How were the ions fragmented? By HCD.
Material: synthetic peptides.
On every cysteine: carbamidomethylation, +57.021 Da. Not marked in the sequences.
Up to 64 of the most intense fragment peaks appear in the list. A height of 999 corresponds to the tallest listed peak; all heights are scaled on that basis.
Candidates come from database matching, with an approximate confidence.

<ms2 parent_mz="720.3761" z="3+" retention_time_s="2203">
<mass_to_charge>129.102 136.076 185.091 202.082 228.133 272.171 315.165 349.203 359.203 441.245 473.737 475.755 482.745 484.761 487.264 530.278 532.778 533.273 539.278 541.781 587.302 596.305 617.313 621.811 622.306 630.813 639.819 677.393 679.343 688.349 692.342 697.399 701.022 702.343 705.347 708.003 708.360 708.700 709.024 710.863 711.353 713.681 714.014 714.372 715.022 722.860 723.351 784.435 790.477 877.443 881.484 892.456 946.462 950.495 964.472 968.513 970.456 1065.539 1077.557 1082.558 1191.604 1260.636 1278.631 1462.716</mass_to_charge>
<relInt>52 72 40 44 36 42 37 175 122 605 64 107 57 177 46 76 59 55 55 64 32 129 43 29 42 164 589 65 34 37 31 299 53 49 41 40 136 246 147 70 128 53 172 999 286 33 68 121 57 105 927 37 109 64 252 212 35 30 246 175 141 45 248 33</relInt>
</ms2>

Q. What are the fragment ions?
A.
  272.171 y2 +PR
  359.203 y3 +S
  487.264 y4 +Q
  697.399 y6 +PL
  349.203 y6^2
  784.435 y7 +S
  881.484 y8 +P
  441.245 y8^2
  968.513 y9 +S
  484.761 y9^2
  1082.558 y10 +N
  541.781 y10^2
  714.372 b6
  877.443 b7 +Y
  964.472 b8 +S
  482.745 b8^2
  1077.557 b9 +L
  539.278 b9^2
  1191.604 b10 +N
  596.305 b10^2
  1278.631 b11 +S
  639.819 b11^2
  688.349 b12^2 +P
  1462.716 b13 +S
  475.755 y9-H2O^2
  1065.539 y10-NH3
  532.778 y10-H2O^2
  533.273 y10-NH3^2
  946.462 b8-H2O
  473.737 b8-H2O^2
  530.278 b9-H2O^2
  587.302 b10-H2O^2
  630.813 b11-H2O^2
  679.343 b12-H2O^2
  722.860 b13-H2O^2
  723.351 b13-NH3^2
  185.091 internal-SP
  202.082 internal-NS
  228.133 internal-LN
  315.165 internal-SLN
  136.076 Y immonium

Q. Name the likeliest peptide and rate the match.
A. EIRVSEYSLNSPSPLQSPR
Confidence: 99%
Could also be: none